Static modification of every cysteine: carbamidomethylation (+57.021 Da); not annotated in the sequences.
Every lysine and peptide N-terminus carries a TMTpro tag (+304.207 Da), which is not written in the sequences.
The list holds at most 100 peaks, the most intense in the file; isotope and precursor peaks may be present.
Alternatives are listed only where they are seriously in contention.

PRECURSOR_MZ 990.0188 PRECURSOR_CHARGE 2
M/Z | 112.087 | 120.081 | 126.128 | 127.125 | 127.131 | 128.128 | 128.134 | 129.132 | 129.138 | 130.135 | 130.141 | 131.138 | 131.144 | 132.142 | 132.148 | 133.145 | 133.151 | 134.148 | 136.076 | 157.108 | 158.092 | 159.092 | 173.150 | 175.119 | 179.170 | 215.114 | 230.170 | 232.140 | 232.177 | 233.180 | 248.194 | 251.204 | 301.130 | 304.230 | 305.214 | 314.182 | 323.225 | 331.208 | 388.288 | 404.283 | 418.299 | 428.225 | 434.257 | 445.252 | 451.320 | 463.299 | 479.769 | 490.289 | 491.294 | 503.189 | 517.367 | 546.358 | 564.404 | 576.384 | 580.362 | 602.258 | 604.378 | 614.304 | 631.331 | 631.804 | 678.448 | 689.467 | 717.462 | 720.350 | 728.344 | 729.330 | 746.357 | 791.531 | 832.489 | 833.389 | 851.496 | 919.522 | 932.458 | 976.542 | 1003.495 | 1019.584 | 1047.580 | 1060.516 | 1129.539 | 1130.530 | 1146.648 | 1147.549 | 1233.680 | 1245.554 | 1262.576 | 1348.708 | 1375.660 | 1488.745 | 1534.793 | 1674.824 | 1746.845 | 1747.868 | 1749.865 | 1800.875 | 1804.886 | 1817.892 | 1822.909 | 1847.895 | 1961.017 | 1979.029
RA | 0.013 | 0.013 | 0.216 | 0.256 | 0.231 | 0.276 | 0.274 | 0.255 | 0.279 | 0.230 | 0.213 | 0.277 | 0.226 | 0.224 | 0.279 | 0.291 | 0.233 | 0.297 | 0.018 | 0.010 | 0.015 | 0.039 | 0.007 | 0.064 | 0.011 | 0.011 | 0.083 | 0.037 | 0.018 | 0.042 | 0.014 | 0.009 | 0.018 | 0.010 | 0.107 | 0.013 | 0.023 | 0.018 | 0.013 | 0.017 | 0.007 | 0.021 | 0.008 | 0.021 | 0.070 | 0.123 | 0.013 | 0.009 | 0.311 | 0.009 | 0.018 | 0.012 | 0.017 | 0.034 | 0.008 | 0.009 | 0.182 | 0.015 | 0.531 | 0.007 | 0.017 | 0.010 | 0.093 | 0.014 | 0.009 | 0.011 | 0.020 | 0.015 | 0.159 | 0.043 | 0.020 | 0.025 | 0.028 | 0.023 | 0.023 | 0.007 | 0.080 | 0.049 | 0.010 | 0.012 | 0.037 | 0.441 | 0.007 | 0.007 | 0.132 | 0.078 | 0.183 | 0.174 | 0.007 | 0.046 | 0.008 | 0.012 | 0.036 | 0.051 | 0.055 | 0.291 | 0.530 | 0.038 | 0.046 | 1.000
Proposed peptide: WIIDSGAVSDWNVGR [very high, 99%]
Modifications: only the fixed ones | Molecular formula: C83[13C]7H136N22[15N]2O26 | Matched intensity: 84% | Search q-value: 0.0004 | Protein match: Low molecular weight phosphotyrosine protein phosphatase (ACP1, A0A9F2R7W3) | Measured neutral mass: 1978.023 Da | Stretches of unproven order: none
Peak labels: 112.087 = Imm-R-NH3; 126.128 = reporter; 127.125 = reporter; 127.131 = reporter; 128.128 = reporter; 128.134 = reporter; 129.132 = reporter; 129.138 = reporter; 130.135 = reporter; 130.141 = reporter; 131.138 = reporter; 131.144 = reporter; 132.142 = reporter; 132.148 = reporter; 133.145 = reporter; 133.151 = reporter; 134.148 = reporter; 157.108 = y1-H2O; 158.092 = y1-NH3; 159.092 = Imm-W; 175.119 = y1; 215.114 = y2-NH3; 232.140 = y2; 301.130 = int(WN); 305.214 = tag ion; 314.182 = y3-NH3; 331.208 = y3; 428.225 = y4-NH3; 445.252 = y4; 463.299 = a1; 491.294 = b1; 503.189 = int(SDWN); 576.384 = a2; 604.378 = b2; 614.304 = y5-NH3; 631.331 = y5; 689.467 = a3; 717.462 = b3; 728.344 = y6-H2O; 729.330 = y6-NH3; 746.357 = y6; 832.489 = b4; 833.389 = y7; 919.522 = b5; 932.458 = y8; 976.542 = b6; 1003.495 = y9; 1019.584 = a7; 1047.580 = b7; 1060.516 = y10; 1129.539 = y11-H2O; 1130.530 = y11-NH3; 1146.648 = b8; 1147.549 = y11; 1233.680 = b9; 1245.554 = y12-NH3; 1262.576 = y12; 1348.708 = b10; 1375.660 = y13; 1488.745 = y14; 1534.793 = b11; 1979.029 = precursor

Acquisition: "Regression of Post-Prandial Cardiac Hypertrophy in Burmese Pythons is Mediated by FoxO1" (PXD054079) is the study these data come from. The biological material was derived from Python bivittatus. Conditions of this sample: material: heart ventricle tissue; mixed: pooled feeding timepoints (TMT multiplex). Cleaved with trypsin. These spectra were measured on Q Exactive HF-X. Charge deconvolution was applied to those fragments whose charge was readable.